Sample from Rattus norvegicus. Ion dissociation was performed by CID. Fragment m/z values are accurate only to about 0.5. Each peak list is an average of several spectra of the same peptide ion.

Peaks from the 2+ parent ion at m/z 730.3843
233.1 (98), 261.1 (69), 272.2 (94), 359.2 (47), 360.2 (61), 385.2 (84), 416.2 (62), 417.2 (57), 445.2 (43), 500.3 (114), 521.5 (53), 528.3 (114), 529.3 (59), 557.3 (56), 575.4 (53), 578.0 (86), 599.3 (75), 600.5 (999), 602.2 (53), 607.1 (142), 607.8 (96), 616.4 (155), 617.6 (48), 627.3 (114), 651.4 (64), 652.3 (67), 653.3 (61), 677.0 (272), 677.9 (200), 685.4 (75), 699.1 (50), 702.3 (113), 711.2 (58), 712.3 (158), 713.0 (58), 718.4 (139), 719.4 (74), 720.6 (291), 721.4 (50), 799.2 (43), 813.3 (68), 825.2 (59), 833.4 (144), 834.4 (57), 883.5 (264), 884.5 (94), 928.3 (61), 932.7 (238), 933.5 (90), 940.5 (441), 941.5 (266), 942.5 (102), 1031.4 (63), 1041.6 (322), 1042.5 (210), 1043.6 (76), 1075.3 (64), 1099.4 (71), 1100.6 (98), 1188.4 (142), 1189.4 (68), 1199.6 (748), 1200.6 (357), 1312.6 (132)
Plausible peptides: {"M[+15.9949]IPAVVDGEFLPR": "99%"}
PTMs: oxidation on M1
Calculated mass: 1458.7541 Da
Matched intensity: 40%
Bonds covered: 9 of 12
Protein: Acylcarnitine hydrolase (Ces2c, O70631)
Organism: Rattus norvegicus
Fragment assignments: 272.2 = y2 | 385.2 = y3 | 718.4 = y6 | 833.4 = y7 | 1031.4 = y9 | 1199.6 = y11 | 600.5 = y11 2+ | 1312.6 = y12 | 261.1 = b2 | 528.3 = b5 | 627.3 = b6 | 928.3 = b9 | 233.1 = a2 | 500.3 = a5 | 599.3 = a6 | 719.4 = y6 M+1 | 834.4 = y7 M+1 | 1200.6 = y11 M+1